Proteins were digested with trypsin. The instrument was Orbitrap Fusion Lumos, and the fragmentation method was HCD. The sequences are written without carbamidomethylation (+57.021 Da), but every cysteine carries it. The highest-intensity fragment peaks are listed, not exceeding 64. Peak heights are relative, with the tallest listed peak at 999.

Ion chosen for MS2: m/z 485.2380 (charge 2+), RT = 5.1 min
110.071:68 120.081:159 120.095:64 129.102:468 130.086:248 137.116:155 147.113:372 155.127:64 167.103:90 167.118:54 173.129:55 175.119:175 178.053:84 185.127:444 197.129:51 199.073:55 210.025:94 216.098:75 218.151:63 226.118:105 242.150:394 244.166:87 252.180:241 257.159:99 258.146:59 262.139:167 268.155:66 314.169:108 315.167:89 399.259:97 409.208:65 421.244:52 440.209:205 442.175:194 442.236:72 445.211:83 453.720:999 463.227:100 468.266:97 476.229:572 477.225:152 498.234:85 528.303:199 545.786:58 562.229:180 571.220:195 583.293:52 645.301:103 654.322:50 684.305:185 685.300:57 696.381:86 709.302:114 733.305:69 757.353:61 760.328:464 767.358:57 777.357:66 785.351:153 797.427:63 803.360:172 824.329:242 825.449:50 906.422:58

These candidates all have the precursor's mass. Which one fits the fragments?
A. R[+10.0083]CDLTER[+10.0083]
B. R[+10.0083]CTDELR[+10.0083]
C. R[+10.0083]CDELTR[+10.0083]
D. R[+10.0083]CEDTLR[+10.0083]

Answer C: R[+10.0083]CDELTR[+10.0083]. Matched b and y ions per candidate: 6 for A, 3 for B, 8 for C and 5 for D.

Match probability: 99%
Explained peaks: {"185.127": "y1", "399.259": "y3", "528.303": "y4", "803.360": "y6", "442.175": "b3", "571.220": "b4", "684.305": "b5", "785.351": "b6", "167.118": "y1-H2O", "757.353": "a6", "476.229": "prec-H2O²⁺"}